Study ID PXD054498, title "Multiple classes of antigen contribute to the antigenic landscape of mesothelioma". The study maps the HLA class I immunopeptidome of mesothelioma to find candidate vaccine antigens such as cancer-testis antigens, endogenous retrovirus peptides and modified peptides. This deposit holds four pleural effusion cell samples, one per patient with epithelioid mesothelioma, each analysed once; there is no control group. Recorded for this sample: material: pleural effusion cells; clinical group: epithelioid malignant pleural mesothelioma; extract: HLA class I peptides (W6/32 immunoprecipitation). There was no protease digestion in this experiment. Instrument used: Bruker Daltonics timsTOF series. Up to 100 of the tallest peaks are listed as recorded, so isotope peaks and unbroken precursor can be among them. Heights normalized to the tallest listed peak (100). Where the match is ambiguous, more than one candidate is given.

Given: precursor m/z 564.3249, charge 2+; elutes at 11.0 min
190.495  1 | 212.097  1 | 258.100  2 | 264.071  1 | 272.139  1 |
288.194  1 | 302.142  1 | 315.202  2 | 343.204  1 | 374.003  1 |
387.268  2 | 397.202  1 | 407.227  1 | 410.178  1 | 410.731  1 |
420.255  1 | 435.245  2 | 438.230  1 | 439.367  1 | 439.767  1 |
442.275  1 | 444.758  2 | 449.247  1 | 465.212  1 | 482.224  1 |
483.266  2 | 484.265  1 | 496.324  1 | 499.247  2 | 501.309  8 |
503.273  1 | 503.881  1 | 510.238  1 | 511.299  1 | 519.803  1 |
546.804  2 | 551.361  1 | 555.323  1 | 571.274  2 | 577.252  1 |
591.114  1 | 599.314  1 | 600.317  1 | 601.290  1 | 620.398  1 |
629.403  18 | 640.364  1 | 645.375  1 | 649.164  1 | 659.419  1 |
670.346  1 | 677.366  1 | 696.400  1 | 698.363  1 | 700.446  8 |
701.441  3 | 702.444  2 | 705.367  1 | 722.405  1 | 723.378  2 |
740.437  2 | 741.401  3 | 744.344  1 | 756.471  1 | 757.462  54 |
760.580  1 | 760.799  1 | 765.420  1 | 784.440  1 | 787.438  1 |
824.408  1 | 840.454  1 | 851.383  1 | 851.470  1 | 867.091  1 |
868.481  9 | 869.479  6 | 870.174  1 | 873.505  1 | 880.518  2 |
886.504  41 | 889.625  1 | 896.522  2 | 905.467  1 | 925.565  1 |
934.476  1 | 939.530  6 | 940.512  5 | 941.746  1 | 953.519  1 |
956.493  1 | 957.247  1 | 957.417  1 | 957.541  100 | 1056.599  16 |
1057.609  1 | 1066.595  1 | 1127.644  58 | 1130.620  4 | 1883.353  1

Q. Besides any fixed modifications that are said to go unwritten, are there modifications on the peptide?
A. No, none to report.

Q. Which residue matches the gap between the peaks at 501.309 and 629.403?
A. Subtraction gives 128.094, which matches the residue mass of lysine (K) (128.095).

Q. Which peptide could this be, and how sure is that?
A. AVAEGAKNVLR
Conf.: confident

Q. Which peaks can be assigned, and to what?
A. 957.541 y9; 1127.644 parent; 757.462 y7; 886.504 y8; 629.403 y5; 1056.599 y10; 700.446 y6; 501.309 y4; 939.530 y9-H2O; 940.512 y9-NH3; 701.441 y6+i; 315.202 y5^2; 387.268 y3; 435.245 y8-NH3^2; 702.444 y6+2i; 499.247 b6; 723.378 b8-H2O; 740.437 y7-NH3; 519.803 y10-H2O^2; 840.454 b9; 1057.609 y10+i; 555.323 parent-H2O^2

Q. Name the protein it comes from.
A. Serine/threonine-protein kinase N1 (PKN1, Q16512), residues 227 to 237.